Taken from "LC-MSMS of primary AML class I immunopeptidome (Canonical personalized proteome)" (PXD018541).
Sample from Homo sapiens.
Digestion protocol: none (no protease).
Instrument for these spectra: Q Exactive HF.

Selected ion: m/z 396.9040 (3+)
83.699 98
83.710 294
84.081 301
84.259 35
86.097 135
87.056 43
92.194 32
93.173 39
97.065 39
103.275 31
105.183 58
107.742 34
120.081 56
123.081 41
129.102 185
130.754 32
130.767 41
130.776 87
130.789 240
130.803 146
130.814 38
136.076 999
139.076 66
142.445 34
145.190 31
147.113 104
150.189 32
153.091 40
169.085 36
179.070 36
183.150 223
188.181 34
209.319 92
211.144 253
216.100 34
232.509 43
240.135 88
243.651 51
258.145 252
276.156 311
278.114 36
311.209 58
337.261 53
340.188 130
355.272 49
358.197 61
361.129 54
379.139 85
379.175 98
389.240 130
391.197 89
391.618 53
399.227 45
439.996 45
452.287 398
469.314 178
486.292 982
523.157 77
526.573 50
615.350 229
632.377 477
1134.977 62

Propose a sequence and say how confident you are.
{"KLLNYAPLEK": "99%"}

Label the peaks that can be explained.
84.081 imm(K-NH3), 86.097 imm(L/I), 87.056 imm(N), 129.102 y1-H2O+, 136.076 imm(Y), 147.113 y1+, 183.150 int PL-CO, 211.144 int PL, 243.651 y4++, 258.145 y2-H2O+, 276.156 y2+, 278.114 int NY, 337.261 b3-H2O+, 340.188 int PLE, 355.272 b3+, 389.240 y3+, 391.197 int LNY, 452.287 b4-NH3+, 469.314 b4+, 486.292 y4+, 615.350 b5-NH3+, 632.377 b5+

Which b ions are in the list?
b3, b4 and b5.

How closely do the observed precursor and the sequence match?
The deviation from the calculated m/z of 396.9044 is -1.0 ppm.

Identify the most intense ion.
m/z 136.076 is identified as imm(Y), representing the immonium ion of tyrosine.

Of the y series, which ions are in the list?
y1, y2, y3 and y4.